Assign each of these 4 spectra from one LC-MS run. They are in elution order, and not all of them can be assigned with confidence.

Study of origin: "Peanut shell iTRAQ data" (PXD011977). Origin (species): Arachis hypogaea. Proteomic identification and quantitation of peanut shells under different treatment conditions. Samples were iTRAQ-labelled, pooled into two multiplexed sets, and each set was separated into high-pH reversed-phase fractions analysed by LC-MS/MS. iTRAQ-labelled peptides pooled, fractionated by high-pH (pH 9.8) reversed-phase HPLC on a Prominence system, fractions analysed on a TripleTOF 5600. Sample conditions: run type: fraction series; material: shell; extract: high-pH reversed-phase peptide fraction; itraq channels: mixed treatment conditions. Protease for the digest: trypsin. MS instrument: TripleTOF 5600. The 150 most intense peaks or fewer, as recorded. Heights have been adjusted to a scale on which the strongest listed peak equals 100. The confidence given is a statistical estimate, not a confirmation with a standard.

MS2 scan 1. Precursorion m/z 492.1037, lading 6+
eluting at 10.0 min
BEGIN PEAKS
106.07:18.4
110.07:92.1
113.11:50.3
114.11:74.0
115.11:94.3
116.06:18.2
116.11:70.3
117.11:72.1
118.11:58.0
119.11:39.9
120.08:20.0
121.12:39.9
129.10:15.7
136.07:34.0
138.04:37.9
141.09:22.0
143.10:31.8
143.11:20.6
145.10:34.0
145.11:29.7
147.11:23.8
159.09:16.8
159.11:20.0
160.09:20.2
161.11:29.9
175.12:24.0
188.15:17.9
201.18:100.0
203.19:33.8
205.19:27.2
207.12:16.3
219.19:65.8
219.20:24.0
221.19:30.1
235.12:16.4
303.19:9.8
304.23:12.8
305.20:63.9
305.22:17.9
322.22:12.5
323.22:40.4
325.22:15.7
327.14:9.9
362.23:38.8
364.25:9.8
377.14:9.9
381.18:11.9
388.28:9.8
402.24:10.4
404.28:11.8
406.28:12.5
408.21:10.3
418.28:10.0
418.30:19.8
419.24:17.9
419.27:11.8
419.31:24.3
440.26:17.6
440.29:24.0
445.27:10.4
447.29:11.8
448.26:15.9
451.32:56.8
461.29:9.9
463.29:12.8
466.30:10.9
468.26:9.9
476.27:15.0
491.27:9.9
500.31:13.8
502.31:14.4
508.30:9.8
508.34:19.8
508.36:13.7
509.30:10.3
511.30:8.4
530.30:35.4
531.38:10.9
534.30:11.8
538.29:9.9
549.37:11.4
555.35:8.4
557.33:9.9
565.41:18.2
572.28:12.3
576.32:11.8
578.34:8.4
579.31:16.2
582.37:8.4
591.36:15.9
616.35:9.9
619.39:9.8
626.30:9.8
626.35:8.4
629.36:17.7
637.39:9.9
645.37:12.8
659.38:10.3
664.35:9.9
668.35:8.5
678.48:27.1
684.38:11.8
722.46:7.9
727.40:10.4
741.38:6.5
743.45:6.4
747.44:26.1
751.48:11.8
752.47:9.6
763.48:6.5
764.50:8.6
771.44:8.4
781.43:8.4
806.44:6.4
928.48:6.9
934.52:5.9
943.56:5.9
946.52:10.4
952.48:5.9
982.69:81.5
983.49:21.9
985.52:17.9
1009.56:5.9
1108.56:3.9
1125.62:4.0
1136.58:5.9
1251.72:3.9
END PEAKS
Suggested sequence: none found
Precursor neutral mass: 2946.579 Da

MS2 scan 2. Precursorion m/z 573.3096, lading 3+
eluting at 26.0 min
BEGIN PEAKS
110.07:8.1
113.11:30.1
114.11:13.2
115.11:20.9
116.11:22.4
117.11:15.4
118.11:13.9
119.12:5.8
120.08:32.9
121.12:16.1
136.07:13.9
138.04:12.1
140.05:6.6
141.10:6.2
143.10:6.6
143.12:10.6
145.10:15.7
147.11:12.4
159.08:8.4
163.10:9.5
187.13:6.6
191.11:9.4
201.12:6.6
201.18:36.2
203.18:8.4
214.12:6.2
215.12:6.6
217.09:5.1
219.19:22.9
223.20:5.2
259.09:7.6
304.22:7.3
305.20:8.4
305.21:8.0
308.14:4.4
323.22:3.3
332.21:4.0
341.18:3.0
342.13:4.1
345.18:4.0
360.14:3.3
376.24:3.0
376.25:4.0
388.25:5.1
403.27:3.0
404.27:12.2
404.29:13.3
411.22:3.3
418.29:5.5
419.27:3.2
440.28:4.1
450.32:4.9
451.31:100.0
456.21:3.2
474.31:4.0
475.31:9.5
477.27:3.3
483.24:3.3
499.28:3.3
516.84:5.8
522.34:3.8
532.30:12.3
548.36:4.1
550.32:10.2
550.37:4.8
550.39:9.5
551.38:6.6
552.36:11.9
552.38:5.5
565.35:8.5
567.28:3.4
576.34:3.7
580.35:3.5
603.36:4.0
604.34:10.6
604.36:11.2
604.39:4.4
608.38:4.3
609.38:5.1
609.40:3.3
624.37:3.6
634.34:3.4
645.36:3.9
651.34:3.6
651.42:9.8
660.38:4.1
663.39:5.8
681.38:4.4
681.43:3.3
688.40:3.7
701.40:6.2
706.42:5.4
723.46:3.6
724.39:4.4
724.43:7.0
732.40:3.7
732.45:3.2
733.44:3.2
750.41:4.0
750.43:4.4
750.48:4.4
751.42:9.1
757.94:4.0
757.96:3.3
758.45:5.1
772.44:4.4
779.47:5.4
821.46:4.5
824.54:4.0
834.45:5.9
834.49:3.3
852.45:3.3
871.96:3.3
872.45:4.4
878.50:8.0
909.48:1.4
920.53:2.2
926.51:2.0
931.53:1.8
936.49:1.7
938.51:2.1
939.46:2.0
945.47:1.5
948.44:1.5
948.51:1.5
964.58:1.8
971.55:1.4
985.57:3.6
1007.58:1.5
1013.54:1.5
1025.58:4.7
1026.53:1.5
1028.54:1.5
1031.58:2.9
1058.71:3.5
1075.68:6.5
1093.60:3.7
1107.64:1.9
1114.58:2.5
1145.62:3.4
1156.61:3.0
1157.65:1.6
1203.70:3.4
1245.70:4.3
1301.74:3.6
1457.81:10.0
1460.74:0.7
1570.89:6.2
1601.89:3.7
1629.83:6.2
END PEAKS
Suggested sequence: unknown
Precursor neutral mass: 1716.907 Da

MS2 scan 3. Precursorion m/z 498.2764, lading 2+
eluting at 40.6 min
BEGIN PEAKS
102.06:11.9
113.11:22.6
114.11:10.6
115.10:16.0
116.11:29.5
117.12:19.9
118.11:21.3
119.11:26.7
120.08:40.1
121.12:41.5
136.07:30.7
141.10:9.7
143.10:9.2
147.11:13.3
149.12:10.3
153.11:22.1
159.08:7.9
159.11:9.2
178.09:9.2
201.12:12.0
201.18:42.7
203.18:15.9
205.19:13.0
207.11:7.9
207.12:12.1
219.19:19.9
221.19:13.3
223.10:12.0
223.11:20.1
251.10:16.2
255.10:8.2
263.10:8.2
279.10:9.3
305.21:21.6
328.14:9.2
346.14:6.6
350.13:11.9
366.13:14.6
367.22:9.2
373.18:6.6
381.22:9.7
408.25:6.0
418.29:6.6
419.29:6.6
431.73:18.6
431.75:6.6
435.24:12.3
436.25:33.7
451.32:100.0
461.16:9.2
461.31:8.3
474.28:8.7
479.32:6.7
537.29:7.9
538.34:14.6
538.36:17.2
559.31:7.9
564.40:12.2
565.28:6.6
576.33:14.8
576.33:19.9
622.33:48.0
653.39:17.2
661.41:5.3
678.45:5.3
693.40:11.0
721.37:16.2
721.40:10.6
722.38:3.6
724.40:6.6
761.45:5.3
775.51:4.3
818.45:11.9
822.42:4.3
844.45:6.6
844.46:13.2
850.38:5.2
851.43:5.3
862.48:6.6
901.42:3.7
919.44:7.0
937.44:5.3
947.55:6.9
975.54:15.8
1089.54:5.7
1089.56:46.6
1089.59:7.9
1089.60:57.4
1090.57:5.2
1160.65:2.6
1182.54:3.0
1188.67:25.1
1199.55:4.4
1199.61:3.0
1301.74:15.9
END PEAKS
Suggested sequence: no peptide assigned
Precursor neutral mass: 994.538 Da

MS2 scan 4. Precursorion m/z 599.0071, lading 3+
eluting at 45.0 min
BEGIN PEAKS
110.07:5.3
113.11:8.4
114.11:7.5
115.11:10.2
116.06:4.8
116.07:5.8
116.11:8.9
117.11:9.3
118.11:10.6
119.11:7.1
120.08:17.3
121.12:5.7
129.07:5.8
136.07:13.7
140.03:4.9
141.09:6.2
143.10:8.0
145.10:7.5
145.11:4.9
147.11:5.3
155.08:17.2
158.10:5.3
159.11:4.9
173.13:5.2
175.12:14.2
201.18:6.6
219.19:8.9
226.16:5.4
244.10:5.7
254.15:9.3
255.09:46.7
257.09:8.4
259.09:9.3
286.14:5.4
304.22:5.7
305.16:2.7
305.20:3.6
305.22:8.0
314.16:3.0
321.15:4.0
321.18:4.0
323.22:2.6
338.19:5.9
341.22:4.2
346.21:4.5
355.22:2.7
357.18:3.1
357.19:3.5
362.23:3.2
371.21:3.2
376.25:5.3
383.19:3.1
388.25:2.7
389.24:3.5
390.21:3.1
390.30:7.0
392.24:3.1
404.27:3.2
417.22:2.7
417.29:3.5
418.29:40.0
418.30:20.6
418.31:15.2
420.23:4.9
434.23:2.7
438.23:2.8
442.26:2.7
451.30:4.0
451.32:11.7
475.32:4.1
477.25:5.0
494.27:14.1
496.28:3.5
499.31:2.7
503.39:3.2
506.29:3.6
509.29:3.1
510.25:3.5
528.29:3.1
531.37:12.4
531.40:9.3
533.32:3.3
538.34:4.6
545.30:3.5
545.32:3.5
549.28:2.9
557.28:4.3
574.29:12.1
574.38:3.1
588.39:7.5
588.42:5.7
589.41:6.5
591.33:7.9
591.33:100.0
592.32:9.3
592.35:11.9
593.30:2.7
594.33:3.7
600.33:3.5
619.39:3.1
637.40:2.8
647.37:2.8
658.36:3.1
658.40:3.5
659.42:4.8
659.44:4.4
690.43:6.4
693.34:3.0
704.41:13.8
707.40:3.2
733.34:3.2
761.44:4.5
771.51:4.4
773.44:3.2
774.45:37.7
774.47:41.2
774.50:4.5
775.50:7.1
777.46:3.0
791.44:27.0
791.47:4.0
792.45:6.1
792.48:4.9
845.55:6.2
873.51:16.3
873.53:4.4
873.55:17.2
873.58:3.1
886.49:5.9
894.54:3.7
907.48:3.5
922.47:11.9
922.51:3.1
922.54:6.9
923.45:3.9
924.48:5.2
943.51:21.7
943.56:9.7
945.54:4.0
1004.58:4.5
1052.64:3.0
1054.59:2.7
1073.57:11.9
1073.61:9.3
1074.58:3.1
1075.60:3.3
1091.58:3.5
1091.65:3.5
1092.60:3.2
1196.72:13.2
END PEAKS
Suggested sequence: (+304.21)-LLGADVMSIPGVYR
Posterior probability: 0.98
Monoisotopic mass: 1794.0016 Da
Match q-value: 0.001
Precursor neutral mass: 1793.999 Da
Identified fragments:
mz,ion
774.47,b5
791.44,y7
418.30,b1
175.12,y1
494.27,y4
704.41,y6
136.07,Y immonium
574.29,y5-NH3
922.47,y8
118.11,tag reporter
115.11,tag reporter
117.11,tag reporter
1073.61,b8-H2O
116.11,tag reporter
113.11,tag reporter
591.33,y5
114.11,tag reporter
119.11,tag reporter
390.30,a1
792.45,y7 M+1
121.12,tag reporter
244.10,GAD internal
158.10,y1-NH3
477.25,y4-NH3
420.23,y3-NH3
1004.58,b7
659.44,b4
873.53,b6
503.39,a2
773.44,y7-H2O
357.18,LGAD internal
417.22,PGVY internal